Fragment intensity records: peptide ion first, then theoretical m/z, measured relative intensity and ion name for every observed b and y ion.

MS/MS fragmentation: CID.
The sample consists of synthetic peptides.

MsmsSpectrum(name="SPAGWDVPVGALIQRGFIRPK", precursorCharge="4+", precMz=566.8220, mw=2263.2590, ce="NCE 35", mzs=[678.417, 776.478, 713.325, 727.951, 694.065, 1037.505, 649.906, 651.379, 909.446, 966.468, 670.386, 437.275, 551.010, 717.441, 485.637, 883.525, 433.607, 810.378, 976.565, 256.129, 802.931, 244.166, 1150.589, 674.374, 359.224, 313.151, 660.419, 726.416, 185.092, 826.012, 706.725, 257.179, 400.267, 876.465, 1040.594, 334.538, 774.420, 330.713, 873.542, 200.637, 1001.600, 1355.827, 1263.673, 1011.058], intensities=[10000, 9897, 7549, 2192, 1164, 914, 827, 778, 739, 582, 451, 317, 242, 223, 181, 167, 163, 150, 145, 138, 119, 116, 112, 112, 97, 92, 88, 79, 78, 61, 59, 48, 47, 46, 45, 30, 29, 26, 25, 7, 3, 3, 2, 1], label=["y(12)++", "y(14)++", "b(7)", "y(13)++", "y(19)+++", "b(11)", "y(11)++", "y(17)+++", "b(9)", "b(10)", "y(18)+++", "y(7)++", "y(15)+++", "y(6)", "y(13)+++", "y(16)++", "y(11)+++", "b(8)", "y(17)++", "b(3)", "b(16)++", "y(2)", "b(12)", "b(19)+++", "y(6)++", "b(4)", "y(5)", "y(20)+++", "b(2)", "y(15)++", "b(20)+++", "y(4)++", "y(3)", "b(17)++", "y(19)++", "y(8)+++", "b(15)++", "y(5)++", "y(7)", "y(3)++", "y(8)", "y(12)", "b(13)", "b(19)++"])

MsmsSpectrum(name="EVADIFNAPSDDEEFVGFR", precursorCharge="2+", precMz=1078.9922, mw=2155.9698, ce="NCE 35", mzs=[1297.570, 860.415, 1368.607, 1482.650, 1629.718, 379.209, 625.346, 1778.776, 789.378, 754.388, 528.266, 675.335, 815.363, 478.277, 964.937, 998.458, 883.431, 1200.517, 1113.485, 1532.639, 415.182, 1679.707, 1159.527, 1982.865, 741.828, 957.468, 1742.802, 1014.471, 649.288, 1403.596, 557.246, 1274.554, 871.905, 1044.500, 1835.797, 1857.829, 322.187], intensities=[10000, 2352, 2278, 1858, 1259, 970, 548, 545, 539, 440, 411, 406, 383, 368, 361, 326, 295, 190, 181, 180, 174, 170, 163, 158, 128, 113, 96, 94, 83, 83, 70, 68, 61, 58, 43, 39, 38], label=["y(11)", "b(8)", "y(12)", "y(13)", "y(14)", "y(3)", "y(5)", "b(16)", "b(7)", "y(6)", "b(5)", "b(6)", "y(14)++", "y(4)", "y(17)++", "y(8)", "y(7)", "y(10)", "y(9)", "b(14)", "b(4)", "b(15)", "b(11)", "b(18)", "y(13)++", "b(9)", "y(15)", "y(18)++", "y(11)++", "b(13)", "y(9)++", "b(12)", "y(15)++", "b(10)", "b(17)", "y(16)", "y(2)"])

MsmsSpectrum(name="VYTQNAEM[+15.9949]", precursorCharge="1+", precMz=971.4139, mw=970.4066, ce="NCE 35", mzs=[709.282, 806.368, 677.325, 480.176, 606.288, 608.234, 872.345, 492.245, 366.133, 295.096, 364.187], intensities=[10000, 8892, 5146, 2866, 2109, 1973, 668, 665, 266, 238, 232], label=["y(6)", "b(7)", "b(6)", "y(4)", "b(5)", "y(5)", "y(7)", "b(4)", "y(3)", "y(2)", "b(3)"])

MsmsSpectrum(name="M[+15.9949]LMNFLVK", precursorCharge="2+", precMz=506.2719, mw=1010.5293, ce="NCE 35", mzs=[751.417, 620.377, 261.127, 865.431, 392.167, 864.501, 246.181, 766.363, 359.265, 147.113, 653.279, 376.212, 432.754], intensities=[10000, 2949, 2310, 1473, 1411, 924, 894, 808, 522, 290, 275, 84, 48], label=["y(6)", "y(5)", "b(2)", "b(7)", "b(3)", "y(7)", "y(2)", "b(6)", "y(3)", "y(1)", "b(5)", "y(6)++", "y(7)++"])

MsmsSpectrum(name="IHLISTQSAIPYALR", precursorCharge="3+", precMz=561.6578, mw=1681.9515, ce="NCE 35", mzs=[619.356, 532.809, 951.526, 732.440, 1064.610, 522.303, 890.509, 359.240, 440.748, 803.477, 397.232, 793.457, 509.788, 880.489, 581.335, 754.927, 288.203, 785.441, 665.398, 716.912, 364.234, 698.385, 662.867, 261.655, 251.150, 603.828, 175.119, 402.242, 333.203, 660.370, 564.350, 282.679, 239.163, 180.124, 1018.568, 1324.726, 1206.648, 1161.663, 182.621, 1319.732], intensities=[10000, 5347, 1862, 1049, 757, 404, 260, 247, 228, 189, 148, 147, 115, 107, 85, 78, 76, 73, 67, 65, 63, 62, 52, 52, 45, 37, 32, 25, 20, 19, 17, 7, 6, 3, 2, 1, 1, 1, 1, 1], label=["y(5)", "b(10)++", "b(9)", "y(6)", "b(10)", "y(4)", "y(8)", "y(3)", "b(8)++", "y(7)", "b(7)++", "b(7)", "y(9)++", "b(8)", "b(11)++", "b(14)++", "y(2)", "y(14)++", "b(6)", "y(13)++", "b(3)", "b(13)++", "b(12)++", "y(4)++", "b(2)", "y(11)++", "y(1)", "y(7)++", "b(6)++", "y(12)++", "b(5)", "b(5)++", "b(4)++", "y(3)++", "y(9)", "b(12)", "y(11)", "b(11)", "b(3)++", "y(12)"])

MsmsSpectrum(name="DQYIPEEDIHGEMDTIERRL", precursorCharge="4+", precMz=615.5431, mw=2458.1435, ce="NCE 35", mzs=[970.463, 407.156, 407.208, 520.240, 244.093, 571.946, 857.415, 490.589, 647.311, 394.243, 678.838, 735.380, 528.931, 792.894, 573.347, 517.277, 776.690, 229.482, 452.894, 581.798, 746.336, 713.810, 724.656, 787.478, 444.304, 222.656, 921.936, 388.201, 875.378, 779.330, 887.367, 990.405, 782.046, 836.843, 345.187, 451.756, 902.505, 301.507, 263.164, 1103.489, 288.203, 943.909, 620.778, 287.177, 1008.431, 1108.536, 1033.546, 1773.727, 1172.566, 614.960, 1086.481, 1162.589, 1356.669, 1557.653], intensities=[10000, 7305, 7305, 6387, 5488, 2561, 2439, 1815, 1581, 1367, 1036, 873, 872, 645, 616, 511, 469, 467, 428, 419, 379, 331, 279, 263, 246, 244, 226, 225, 206, 194, 159, 150, 147, 147, 138, 119, 117, 91, 79, 77, 70, 54, 51, 46, 37, 33, 27, 25, 16, 15, 15, 4, 3, 3], label=["y(16)++", "b(3)", "y(10)+++", "b(4)", "b(2)", "y(14)+++", "y(14)++", "y(12)+++", "y(16)+++", "y(6)++", "y(11)++", "y(12)++", "y(13)+++", "y(13)++", "y(4)", "y(8)++", "b(19)+++", "y(5)+++", "y(11)+++", "y(9)++", "b(6)", "b(12)++", "b(18)+++", "y(6)", "y(3)", "y(3)++", "y(15)++", "y(9)+++", "b(7)", "b(13)++", "b(15)++", "b(8)", "y(19)+++", "b(14)++", "y(8)+++", "y(7)++", "y(7)", "y(7)+++", "y(6)+++", "b(9)", "y(2)", "b(16)++", "b(10)++", "y(4)++", "b(17)++", "y(18)++", "y(8)", "b(15)", "y(19)++", "y(15)+++", "b(18)++", "y(9)", "y(11)", "b(13)"])

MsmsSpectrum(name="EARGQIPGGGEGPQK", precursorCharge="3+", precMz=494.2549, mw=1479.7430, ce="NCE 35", mzs=[413.706, 414.210, 655.352, 433.728, 534.278, 826.405, 462.238, 429.246, 336.669, 328.180, 470.248, 376.706, 640.839, 615.310, 809.426, 729.353, 672.331, 372.224, 201.087, 667.826, 147.113, 405.217, 676.357, 365.180, 357.188, 275.171, 179.098, 752.405, 215.126, 558.288, 1206.586], intensities=[10000, 7251, 4177, 2333, 1875, 1503, 1443, 1312, 1229, 1140, 1058, 1010, 951, 928, 829, 785, 784, 681, 666, 588, 457, 433, 428, 345, 303, 243, 210, 178, 177, 143, 30], label=["y(9)++", "b(4)", "b(6)", "b(9)++", "y(11)++", "y(9)", "b(10)++", "y(4)", "y(7)++", "b(6)++", "y(10)++", "b(7)++", "y(13)++", "y(6)", "b(8)", "y(8)", "y(7)", "y(3)", "b(2)", "b(14)++", "y(1)", "b(8)++", "y(14)++", "y(8)++", "b(3)", "y(2)", "b(3)++", "b(7)", "y(4)++", "y(5)", "b(13)"])

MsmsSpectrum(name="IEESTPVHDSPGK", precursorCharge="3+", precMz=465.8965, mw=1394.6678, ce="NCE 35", mzs=[641.799, 243.134, 512.757, 418.717, 503.246, 836.426, 372.177, 320.656, 640.305, 388.219, 504.735, 447.222, 301.187, 625.288, 469.241, 459.209, 370.190, 739.373, 657.309, 937.474, 548.251, 756.377, 1024.506, 147.113, 204.134, 1008.463, 1095.495, 252.127, 1153.548, 151.097, 893.436], intensities=[10000, 9414, 3757, 3157, 1377, 1315, 1105, 1066, 1033, 864, 688, 584, 420, 372, 312, 240, 131, 118, 109, 84, 75, 73, 68, 67, 64, 37, 13, 7, 5, 5, 4], label=["y(12)++", "b(2)", "y(10)++", "y(8)++", "y(5)", "y(8)", "b(3)", "y(6)++", "y(6)", "y(4)", "b(9)++", "b(8)++", "y(3)", "b(12)++", "y(9)++", "b(4)", "y(7)++", "y(7)", "b(6)", "y(9)", "b(10)++", "b(7)", "y(10)", "y(1)", "y(2)", "b(9)", "b(10)", "y(5)++", "y(11)", "y(3)++", "b(8)"])

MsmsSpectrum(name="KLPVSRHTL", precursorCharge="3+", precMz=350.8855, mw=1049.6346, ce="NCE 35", mzs=[339.239, 405.235, 461.777, 233.150, 409.753, 460.277, 613.342, 438.307, 132.102, 242.186, 712.410, 341.224, 526.310, 356.709, 370.208, 170.123, 809.463, 681.441, 263.658, 185.608, 525.340, 219.657], intensities=[10000, 8491, 2407, 620, 579, 417, 348, 281, 175, 161, 94, 81, 69, 42, 37, 15, 9, 6, 6, 2, 1, 1], label=["b(3)", "y(7)++", "y(8)++", "y(2)", "b(7)++", "b(8)++", "y(5)", "b(4)", "y(1)", "b(2)", "y(6)", "b(6)++", "y(4)", "y(6)++", "y(3)", "b(3)++", "y(7)", "b(6)", "y(4)++", "y(3)++", "b(5)", "b(4)++"])

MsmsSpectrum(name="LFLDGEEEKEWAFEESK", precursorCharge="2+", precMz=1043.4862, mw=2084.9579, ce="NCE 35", mzs=[799.354, 896.415, 1025.457, 710.336, 1153.552, 639.298, 856.868, 1282.595, 1411.638, 1597.702, 1190.558, 1447.674, 986.944, 1376.637, 492.230, 1594.742, 1852.828, 933.420, 1712.729, 363.187, 1723.785, 489.271, 804.377, 1061.515, 1540.680, 1825.813, 675.335, 641.801, 706.322, 797.875, 862.396, 1939.860, 374.244, 724.341, 546.292, 577.280, 926.917, 513.232, 531.261], intensities=[10000, 5317, 4988, 4009, 3870, 3286, 3252, 3054, 2874, 2808, 2466, 2152, 2101, 2095, 1747, 1238, 1205, 1150, 1028, 823, 817, 754, 663, 550, 536, 440, 409, 305, 284, 251, 202, 181, 176, 142, 122, 94, 83, 40, 22], label=["y(13)++", "y(7)", "y(8)", "y(6)", "y(9)", "y(5)", "y(14)++", "y(10)", "y(11)", "y(13)", "b(10)", "b(12)", "y(16)++", "b(11)", "y(4)", "b(13)", "b(15)", "b(8)", "y(14)", "y(3)", "b(14)", "b(4)", "b(7)", "b(9)", "y(12)", "y(15)", "b(6)", "y(10)++", "y(11)++", "b(13)++", "b(14)++", "b(16)", "b(3)", "b(12)++", "b(5)", "y(9)++", "b(15)++", "y(8)++", "b(9)++"])

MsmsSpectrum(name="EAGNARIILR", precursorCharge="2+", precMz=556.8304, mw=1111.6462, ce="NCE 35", mzs=[492.309, 938.542, 514.371, 175.119, 401.287, 825.458, 288.203, 599.290, 456.791, 371.258, 712.374, 428.280, 335.740, 443.188, 670.472, 201.087, 912.574, 469.775, 741.509, 300.148, 413.233, 258.108, 372.151, 983.611, 855.552], intensities=[10000, 3081, 1675, 1290, 1172, 989, 746, 428, 386, 381, 295, 168, 113, 92, 66, 63, 62, 47, 45, 31, 30, 18, 15, 13, 12], label=["y(9)++", "b(9)", "y(4)", "y(1)", "y(3)", "b(8)", "y(2)", "b(6)", "y(8)++", "y(6)++", "b(7)", "y(7)++", "y(5)++", "b(5)", "y(5)", "b(2)", "y(8)", "b(9)++", "y(6)", "b(6)++", "b(8)++", "b(3)", "b(4)", "y(9)", "y(7)"])